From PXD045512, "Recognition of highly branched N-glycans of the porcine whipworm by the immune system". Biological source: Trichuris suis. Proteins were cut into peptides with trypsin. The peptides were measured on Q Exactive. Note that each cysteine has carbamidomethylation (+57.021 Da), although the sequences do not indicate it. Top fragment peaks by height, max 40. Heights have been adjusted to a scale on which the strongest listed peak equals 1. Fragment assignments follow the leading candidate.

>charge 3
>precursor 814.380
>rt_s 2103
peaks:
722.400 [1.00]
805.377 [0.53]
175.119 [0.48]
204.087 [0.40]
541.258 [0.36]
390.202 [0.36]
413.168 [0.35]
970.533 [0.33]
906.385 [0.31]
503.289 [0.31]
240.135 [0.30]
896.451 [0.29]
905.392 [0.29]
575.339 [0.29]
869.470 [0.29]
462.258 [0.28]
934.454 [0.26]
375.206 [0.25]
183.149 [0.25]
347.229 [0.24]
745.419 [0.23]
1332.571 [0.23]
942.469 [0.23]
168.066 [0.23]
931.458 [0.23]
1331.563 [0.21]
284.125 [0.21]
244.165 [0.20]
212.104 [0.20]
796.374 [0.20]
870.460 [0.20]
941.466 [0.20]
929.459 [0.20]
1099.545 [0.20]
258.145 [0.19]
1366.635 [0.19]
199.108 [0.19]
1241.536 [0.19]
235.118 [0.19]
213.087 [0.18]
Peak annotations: [(347.23, "y3"), (462.26, "y4"), (575.34, "y5"), (722.40, "y6"), (869.47, "y7"), (896.45, "b9"), (970.53, "y8"), (1241.54, "b12")]
Best hit: TSTQ(deam)LAHGVDDDTETFFIDTVK, 75%
Precursor neutral mass: 2440.118 Da